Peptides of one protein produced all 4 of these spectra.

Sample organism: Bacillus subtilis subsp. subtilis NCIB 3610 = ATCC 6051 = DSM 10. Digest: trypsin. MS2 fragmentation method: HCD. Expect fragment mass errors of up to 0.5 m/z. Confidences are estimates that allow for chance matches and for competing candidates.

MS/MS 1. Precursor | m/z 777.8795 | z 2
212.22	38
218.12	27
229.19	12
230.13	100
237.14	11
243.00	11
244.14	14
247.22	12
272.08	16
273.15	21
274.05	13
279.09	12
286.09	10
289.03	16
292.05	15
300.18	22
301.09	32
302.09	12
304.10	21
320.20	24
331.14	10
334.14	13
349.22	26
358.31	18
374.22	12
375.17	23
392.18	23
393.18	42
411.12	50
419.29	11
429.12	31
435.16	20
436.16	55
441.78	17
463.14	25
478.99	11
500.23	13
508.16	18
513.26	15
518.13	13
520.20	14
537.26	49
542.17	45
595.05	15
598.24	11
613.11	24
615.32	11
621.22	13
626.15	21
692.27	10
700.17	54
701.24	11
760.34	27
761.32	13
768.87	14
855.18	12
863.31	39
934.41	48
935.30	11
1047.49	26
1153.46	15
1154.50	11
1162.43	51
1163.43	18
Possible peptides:
#1 TKYDLAYYTSMAK (confidence 0.99)
Peak annotations: 218.12: y(2), 230.13: b(2), 331.14: y(3)-H2O, 349.22: y(3), 375.17: b(3)-H2O, 393.18: b(3), 436.16: y(4), 508.16: b(4), 520.20: y(5)-NH3, 537.26: y(5), 621.22: b(5), 692.27: b(6), 700.17: y(6), 701.24: y(6) 13C, 768.87: parent-H2O^2, 863.31: y(7), 934.41: y(8), 935.30: y(8) 13C, 1047.49: y(9), 1162.43: y(10), 1163.43: y(10) 13C

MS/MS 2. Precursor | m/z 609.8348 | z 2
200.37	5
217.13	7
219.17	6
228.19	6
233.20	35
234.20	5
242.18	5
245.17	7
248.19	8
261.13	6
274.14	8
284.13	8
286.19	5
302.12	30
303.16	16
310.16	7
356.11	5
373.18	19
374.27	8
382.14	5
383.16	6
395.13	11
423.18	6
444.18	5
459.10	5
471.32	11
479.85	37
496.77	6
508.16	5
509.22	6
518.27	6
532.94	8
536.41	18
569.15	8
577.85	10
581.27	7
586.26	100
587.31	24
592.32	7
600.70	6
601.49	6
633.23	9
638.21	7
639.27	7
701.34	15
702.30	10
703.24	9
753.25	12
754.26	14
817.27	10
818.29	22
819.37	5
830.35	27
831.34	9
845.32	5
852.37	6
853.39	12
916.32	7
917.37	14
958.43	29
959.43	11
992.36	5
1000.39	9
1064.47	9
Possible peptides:
#1 FLKEDPWKR (confidence 0.99)
Peak annotations: 233.20: a(2), 261.13: b(2), 286.19: y(2)-NH3, 303.16: y(2), 479.85: y(7)^2, 518.27: b(4), 536.41: y(8)^2, 586.26: y(4), 587.31: y(4) 13C, 633.23: b(5), 701.34: y(5), 830.35: y(6), 831.34: y(6) 13C, 916.32: b(7), 958.43: y(7), 959.43: y(7) 13C

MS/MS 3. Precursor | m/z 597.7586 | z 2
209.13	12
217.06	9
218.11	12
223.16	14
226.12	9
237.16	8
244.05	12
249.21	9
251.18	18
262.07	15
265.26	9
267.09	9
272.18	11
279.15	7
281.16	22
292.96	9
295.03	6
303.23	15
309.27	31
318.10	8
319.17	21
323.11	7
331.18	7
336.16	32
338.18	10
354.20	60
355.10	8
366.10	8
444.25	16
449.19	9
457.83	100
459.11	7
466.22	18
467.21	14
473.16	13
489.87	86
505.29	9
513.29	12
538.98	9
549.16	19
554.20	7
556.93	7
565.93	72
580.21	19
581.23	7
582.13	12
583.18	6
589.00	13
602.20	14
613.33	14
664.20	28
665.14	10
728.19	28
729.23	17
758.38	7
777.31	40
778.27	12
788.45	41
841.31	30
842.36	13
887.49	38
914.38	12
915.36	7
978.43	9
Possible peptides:
#1 SEHLDM[+15.9949]FGDK (confidence 0.99)
Peak annotations: 217.06: b(2), 244.05: y(2)-H2O, 262.07: y(2), 319.17: y(3), 336.16: b(3)-H2O, 354.20: b(3), 355.10: b(3) 13C, 449.19: b(4)-H2O or y(4)-NH3, 466.22: y(4), 467.21: b(4), 489.87: y(8)^2, 582.13: b(5), 589.00: parent-H2O^2, 613.33: y(5), 728.19: y(6), 841.31: y(7), 842.36: y(7) 13C, 978.43: y(8)

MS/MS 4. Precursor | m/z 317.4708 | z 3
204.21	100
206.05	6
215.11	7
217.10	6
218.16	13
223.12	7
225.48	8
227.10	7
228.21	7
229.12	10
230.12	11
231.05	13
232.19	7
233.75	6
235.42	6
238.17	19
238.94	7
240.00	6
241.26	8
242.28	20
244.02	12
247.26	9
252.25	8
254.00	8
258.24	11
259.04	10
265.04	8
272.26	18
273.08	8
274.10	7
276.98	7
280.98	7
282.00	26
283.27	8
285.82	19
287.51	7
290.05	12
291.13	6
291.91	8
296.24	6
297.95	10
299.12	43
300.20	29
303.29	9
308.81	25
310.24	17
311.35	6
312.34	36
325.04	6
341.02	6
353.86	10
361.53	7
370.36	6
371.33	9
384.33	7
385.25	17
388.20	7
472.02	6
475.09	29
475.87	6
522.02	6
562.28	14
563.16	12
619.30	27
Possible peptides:
#1 EDSGSYHR (confidence 0.99)
Peak annotations: 217.10: a(2), 227.10: b(2)-H2O, 310.24: y(5)^2, 312.34: y(2), 353.86: y(6)^2, 475.09: y(3), 562.28: y(4), 619.30: y(5)

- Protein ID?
  Pyruvate carboxylase (pyc, Q9KWU4).

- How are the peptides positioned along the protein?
  EDSGSYHR (39-46), SEHLDMFGDK (112-121), FLKEDPWKR (589-597), TKYDLAYYTSMAK (687-699).

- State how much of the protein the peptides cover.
  Residues covered: 40; residues in the protein: 1148; coverage: 3%.